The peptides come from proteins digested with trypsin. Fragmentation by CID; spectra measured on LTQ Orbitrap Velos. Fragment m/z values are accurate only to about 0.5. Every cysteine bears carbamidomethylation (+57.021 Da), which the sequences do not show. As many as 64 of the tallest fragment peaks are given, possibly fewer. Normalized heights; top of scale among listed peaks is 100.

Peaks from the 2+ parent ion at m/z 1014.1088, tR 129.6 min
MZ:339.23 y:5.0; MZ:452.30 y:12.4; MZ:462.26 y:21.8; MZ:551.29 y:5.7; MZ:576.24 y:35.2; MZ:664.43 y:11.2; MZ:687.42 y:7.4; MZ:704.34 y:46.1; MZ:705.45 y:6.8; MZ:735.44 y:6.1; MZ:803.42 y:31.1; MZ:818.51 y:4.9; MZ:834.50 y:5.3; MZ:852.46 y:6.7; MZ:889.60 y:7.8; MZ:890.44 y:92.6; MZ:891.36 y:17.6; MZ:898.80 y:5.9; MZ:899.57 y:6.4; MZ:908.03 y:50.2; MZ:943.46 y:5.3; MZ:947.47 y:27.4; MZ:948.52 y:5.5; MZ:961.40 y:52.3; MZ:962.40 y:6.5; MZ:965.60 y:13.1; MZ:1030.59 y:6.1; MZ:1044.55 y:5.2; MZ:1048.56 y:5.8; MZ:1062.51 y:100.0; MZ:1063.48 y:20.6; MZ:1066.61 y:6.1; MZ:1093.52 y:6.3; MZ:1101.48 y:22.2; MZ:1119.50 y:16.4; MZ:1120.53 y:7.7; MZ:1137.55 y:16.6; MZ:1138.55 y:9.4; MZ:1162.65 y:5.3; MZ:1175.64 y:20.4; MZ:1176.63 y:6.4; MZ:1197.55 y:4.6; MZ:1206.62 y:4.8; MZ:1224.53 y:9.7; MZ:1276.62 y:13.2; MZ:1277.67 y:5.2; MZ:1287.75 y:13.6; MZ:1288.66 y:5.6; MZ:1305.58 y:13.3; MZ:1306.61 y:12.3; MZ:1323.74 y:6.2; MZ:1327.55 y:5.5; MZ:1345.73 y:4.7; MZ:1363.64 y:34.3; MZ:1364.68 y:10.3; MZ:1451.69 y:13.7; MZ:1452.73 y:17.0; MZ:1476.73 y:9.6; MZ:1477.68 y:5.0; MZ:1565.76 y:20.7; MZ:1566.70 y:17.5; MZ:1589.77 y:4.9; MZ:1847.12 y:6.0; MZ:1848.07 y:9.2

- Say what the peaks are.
  462.26 = y4+, 551.29 = b5+, 576.24 = y5+, 664.43 = b6+, 687.42 = y6-NH3+, 704.34 = y6+, 705.45 = y6+ 13C, 803.42 = y7+, 834.50 = b8-H2O+, 852.46 = b8+, 890.44 = y8+, 891.36 = y8+ 13C, 908.03 = y17++, 943.46 = y9-H2O+, 947.47 = b9-H2O+, 961.40 = y9+, 962.40 = y9+ 13C, 965.60 = b9+, 1044.55 = y10-H2O+, 1048.56 = b10-H2O+, 1062.51 = y10+, 1063.48 = y10+ 13C, 1066.61 = b10+, 1119.50 = b11-H2O+, 1137.55 = b11+, 1138.55 = b11+ 13C, 1175.64 = y11+, 1176.63 = y11+ 13C, 1206.62 = b12-H2O+, 1224.53 = b12+, 1276.62 = y12+, 1277.67 = y12+ 13C, 1305.58 = b13-H2O+, 1306.61 = b13-H2O+ 13C, 1323.74 = b13+, 1345.73 = y13-H2O+, 1363.64 = y13+, 1364.68 = y13+ 13C, 1451.69 = b14+, 1476.73 = y14+, 1477.68 = y14+ 13C, 1565.76 = b15+, 1566.70 = b15+ 13C, 1589.77 = y15+, 1847.12 = b18+

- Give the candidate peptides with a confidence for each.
  VLPQLISTITASVQNPALR(+6)
Probability correct: 90%

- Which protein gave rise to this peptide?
  Stalled ribosome sensor GCN1 (GCN1, Q92616), residues 738 to 756.

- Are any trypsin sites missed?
  No site was missed.

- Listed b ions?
  b5, b6, b8, b9, b10, b11, b12, b13, b14, b15 and b18.

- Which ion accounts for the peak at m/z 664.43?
  For m/z 664.43, the assignment is b6+: the first 6 residues (VLPQLI), charge 1+.